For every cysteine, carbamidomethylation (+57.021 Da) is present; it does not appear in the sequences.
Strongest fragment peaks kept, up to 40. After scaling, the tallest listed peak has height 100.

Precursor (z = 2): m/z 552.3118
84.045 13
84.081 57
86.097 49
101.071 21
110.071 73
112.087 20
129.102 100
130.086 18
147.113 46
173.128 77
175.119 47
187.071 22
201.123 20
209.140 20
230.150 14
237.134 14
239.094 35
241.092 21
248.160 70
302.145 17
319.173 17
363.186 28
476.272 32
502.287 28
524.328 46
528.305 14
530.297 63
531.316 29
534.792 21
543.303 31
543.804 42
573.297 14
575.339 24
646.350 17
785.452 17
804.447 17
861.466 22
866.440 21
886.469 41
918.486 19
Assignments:
* 173.128 = a2
* 86.097 = imm(L/I)
* 175.119 = y1
* 543.804 = precursor-NH3++
* 886.469 = y8-NH3
* 543.303 = precursor-H2O++
* 112.087 = imm(R-NH3)
* 201.123 = b2
* 785.452 = b7
* 302.145 = y3-NH3
* 319.173 = y3
* 646.350 = y6
* 573.297 = b5
Match: TVTRDVIGSR
Reliability: 99%
Mods: none
Elemental formula: C45H82N16O16
Monoisotopic mass: 1102.6095 Da
Matched intensity: 32%
Cleavages seen: 5 of 9
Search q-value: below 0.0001
Measured neutral mass: 1102.609 Da
Residues the ladder does not order: T1-V2, T3-R4, V6-I7, G8-S9
Another precursor seems to contribute: ADGGTQVIDTK/2 at m/z 552.78, with y1 147.113, b2 187.071, y2 248.160, y3 363.186, y4 476.272, y5 575.339, y7 804.447, y8 861.466, y9 918.486

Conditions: The study's record names Homo sapiens and Mus musculus. Proteins were proteolysed with trypsin. The instrument used was Q Exactive.